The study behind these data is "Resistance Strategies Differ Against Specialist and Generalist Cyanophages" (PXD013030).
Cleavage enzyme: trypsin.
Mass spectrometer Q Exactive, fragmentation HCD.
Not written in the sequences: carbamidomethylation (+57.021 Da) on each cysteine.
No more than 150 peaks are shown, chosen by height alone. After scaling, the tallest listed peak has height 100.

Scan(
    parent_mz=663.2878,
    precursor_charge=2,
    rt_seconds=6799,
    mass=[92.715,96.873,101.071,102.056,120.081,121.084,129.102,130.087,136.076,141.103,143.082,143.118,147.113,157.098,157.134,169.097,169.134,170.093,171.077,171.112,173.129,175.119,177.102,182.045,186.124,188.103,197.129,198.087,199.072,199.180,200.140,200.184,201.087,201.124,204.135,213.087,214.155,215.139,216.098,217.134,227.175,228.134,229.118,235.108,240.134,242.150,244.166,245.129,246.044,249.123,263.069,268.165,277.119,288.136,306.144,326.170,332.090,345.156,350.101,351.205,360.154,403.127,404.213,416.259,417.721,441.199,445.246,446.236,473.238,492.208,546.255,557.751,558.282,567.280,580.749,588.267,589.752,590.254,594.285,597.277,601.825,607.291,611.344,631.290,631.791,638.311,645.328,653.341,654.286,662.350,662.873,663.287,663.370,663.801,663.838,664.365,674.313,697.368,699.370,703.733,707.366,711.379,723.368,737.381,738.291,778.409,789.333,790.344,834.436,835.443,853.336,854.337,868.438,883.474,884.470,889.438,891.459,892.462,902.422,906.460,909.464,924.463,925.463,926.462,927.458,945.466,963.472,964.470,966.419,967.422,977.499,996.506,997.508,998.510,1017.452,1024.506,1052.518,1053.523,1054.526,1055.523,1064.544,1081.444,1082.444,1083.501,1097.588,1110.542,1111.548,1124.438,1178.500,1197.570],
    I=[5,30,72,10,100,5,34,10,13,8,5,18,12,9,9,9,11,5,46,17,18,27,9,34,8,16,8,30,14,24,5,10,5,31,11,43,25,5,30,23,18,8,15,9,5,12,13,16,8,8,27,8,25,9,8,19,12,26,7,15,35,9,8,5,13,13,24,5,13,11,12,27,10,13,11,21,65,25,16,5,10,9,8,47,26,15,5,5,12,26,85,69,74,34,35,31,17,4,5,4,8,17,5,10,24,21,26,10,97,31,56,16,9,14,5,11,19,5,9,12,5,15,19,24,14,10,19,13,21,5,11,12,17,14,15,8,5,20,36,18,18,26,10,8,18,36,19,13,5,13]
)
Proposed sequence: FPDLN(+0.98)GEETM(+15.99)R, 95%
Modifications: deamidation on N5 and oxidation on M10; Theoretical neutral mass: 1324.5605 Da; Explained intensity: 29%; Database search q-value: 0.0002
Matched peaks: 175.119 -> y1, 853.336 -> y7, 966.419 -> y8, 1081.444 -> y9, 1178.500 -> y10, 589.752 -> y10^2, 245.129 -> b2, 360.154 -> b3, 473.238 -> b4, 588.267 -> b5, 674.313 -> y6-CH4SO, 789.333 -> y7-CH4SO, 902.422 -> y8-CH4SO, 1017.452 -> y9-CH4SO, 557.751 -> y10-CH4SO^2, 580.749 -> y10-H2O^2, 217.134 -> a2, 445.246 -> a4, 631.290 -> prec-CH4SO^2, 654.286 -> prec-H2O^2, 663.287 -> prec^2, 326.170 -> PDL internal, 441.199 -> PDLN(+0.98) internal, 102.056 -> E immonium, 120.081 -> F immonium, 121.084 -> F immonium 13C, 590.254 -> y10^2 13C, 631.791 -> prec-CH4SO^2 13C, 790.344 -> y7-CH4SO 13C, 854.337 -> y7 13C, 967.422 -> y8 13C, 1082.444 -> y9 13C